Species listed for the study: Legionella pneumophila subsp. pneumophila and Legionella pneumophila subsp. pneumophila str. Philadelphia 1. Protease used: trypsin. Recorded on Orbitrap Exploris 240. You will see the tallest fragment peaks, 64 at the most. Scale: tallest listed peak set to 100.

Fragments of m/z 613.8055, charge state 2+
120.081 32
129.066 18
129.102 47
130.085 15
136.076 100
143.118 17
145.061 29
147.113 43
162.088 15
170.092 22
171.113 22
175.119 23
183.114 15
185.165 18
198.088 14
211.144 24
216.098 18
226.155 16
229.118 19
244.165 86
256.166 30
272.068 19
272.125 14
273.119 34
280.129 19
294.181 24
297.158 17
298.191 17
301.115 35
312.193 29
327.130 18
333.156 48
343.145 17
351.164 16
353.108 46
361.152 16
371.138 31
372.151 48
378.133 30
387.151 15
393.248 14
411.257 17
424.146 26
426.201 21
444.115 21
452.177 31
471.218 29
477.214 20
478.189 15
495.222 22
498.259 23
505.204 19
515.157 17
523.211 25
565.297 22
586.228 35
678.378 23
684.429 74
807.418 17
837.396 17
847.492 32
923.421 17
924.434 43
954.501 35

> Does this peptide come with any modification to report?
No, none.

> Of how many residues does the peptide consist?
It has 11 residues.

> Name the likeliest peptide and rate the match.
SGQFELSAYPK
Match confidence: 99%

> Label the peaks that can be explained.
immonium F = 120.08 | y1-H2O = 129.10 | y1-NH3 = 130.09 | immonium Y = 136.08 | b2 = 145.06 | y1 = 147.11 | y2-H2O = 226.16 | y2 = 244.17 | b3 = 273.12 | int(GQF) = 333.16 | y5 = 565.30 | y6 = 678.38 | y7 = 807.42 | y8 = 954.50

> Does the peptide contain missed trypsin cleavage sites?
Zero missed sites.

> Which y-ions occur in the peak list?
y1, y2, y5, y6, y7 and y8.

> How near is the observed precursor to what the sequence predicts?
Error -1.2 ppm vs. calculated m/z 613.8062.

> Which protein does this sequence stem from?
Electron transfer flavoprotein-ubiquinone oxidoreductase (lpg1276, Q5ZW12, Legionella pneumophila), residues 357 to 367.